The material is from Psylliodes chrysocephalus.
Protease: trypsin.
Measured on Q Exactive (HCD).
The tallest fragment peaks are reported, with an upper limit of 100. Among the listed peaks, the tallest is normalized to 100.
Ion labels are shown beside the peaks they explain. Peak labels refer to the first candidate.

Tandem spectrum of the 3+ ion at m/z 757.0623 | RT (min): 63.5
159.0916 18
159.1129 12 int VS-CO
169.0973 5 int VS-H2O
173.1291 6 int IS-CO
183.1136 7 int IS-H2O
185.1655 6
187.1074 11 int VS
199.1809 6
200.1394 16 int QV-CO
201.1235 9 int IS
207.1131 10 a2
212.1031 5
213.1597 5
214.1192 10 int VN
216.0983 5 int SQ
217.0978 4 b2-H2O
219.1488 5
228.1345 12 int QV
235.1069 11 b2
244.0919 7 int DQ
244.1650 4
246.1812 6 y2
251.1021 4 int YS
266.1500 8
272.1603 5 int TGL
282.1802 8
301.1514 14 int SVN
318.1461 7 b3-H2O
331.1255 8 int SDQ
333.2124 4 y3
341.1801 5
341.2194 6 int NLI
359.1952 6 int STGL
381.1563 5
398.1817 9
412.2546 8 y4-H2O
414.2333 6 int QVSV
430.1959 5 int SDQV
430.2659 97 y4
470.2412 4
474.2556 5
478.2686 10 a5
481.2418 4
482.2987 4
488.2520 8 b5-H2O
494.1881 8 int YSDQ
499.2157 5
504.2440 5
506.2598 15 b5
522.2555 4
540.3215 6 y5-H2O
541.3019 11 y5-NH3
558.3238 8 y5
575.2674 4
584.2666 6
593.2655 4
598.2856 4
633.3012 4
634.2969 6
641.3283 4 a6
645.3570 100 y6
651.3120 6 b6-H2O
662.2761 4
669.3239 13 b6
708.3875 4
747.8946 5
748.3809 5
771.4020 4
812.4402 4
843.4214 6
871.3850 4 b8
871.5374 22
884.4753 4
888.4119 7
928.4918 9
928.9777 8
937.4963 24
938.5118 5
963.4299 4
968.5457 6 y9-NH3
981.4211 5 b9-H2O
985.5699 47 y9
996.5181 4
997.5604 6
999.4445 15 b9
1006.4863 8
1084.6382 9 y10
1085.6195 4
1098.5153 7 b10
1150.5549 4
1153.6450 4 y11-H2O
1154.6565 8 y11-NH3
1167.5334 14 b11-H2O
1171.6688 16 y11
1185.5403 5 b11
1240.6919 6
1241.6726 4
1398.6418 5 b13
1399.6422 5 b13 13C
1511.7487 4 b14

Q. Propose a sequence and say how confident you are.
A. FSTGLYSDQVSVNLISQPSVK
Estimated probability: 99%

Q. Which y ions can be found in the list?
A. y2, y3, y4, y5, y6, y9, y10 and y11.

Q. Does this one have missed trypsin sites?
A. There are none.

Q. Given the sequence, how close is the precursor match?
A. Against the calculated m/z of 757.0619, the error is +0.6 ppm.

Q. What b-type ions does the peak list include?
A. b2, b5, b6, b8, b9, b10, b11, b13 and b14.